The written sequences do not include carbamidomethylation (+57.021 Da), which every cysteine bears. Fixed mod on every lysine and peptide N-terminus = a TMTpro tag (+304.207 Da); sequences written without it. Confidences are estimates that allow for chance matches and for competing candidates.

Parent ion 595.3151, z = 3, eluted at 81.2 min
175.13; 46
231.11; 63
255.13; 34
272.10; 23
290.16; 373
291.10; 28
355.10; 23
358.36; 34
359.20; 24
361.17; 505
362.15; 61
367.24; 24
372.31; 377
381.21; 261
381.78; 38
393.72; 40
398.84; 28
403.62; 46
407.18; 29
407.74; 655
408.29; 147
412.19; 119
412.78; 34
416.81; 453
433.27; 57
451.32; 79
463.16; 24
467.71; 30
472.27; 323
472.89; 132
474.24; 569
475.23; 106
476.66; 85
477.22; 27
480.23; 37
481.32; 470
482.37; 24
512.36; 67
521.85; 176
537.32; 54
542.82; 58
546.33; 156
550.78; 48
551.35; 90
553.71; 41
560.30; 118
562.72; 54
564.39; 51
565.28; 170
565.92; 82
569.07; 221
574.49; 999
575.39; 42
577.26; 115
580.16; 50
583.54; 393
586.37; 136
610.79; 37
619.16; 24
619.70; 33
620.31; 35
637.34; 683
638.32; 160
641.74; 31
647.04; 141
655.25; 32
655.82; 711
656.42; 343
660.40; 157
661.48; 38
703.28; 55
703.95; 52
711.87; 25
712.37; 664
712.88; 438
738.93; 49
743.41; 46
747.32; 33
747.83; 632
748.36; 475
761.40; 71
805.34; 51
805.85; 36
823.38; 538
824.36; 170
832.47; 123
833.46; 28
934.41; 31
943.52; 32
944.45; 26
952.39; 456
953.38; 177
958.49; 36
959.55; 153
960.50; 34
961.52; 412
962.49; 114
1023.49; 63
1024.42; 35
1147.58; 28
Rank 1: GALNTAEWYLADR - near certain
Modifications: only the fixed ones | Chemical formula: C74[13C]7H123N19[15N]2O24 | Bond coverage: 12 of 12 | Source protein: Putative membrane protein (KY5_4282c, A0A291QBX6) | Order not shown by the fragments: none
Peak identities: 175.13: y1; 272.10: y2-H2O; 290.16: y2; 361.17: y3; 381.21: b5^2; 407.74: b6-H2O^2; 412.19: y6^2; 416.81: b6^2; 433.27: b2; 472.27: b7-H2O^2; 474.24: y4; 475.23: y4 iso1; 476.66: y7^2; 481.32: b7^2; 512.36: y8^2; 546.33: b3; 562.72: y9^2; 565.28: b8-H2O^2; 574.49: b8^2; 637.34: y5; 638.32: y5 iso1; 647.04: b9-H2O^2; 655.82: b9^2; 660.40: b4; 661.48: b4 iso1; 711.87: y12^2; 712.88: b10^2; 743.41: b5-H2O; 747.83: b11^2; 761.40: b5; 823.38: y6; 824.36: y6 iso1; 832.47: b6; 833.46: b6 iso1; 943.52: b7-H2O; 952.39: y7; 953.38: y7 iso1; 961.52: b7; 962.49: b7 iso1; 1023.49: y8; 1024.42: y8 iso1; 1147.58: b8

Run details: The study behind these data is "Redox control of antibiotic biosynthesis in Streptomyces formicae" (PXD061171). The biological material was derived from Streptomyces formicae. Recorded for this sample: material: whole-cell biomass; medium: SFM agar; time: 5 days growth. The peptides result from digestion with trypsin. Data were collected with CID fragmentation on Orbitrap Eclipse. The fragment scans are low resolution (about ±0.5 m/z).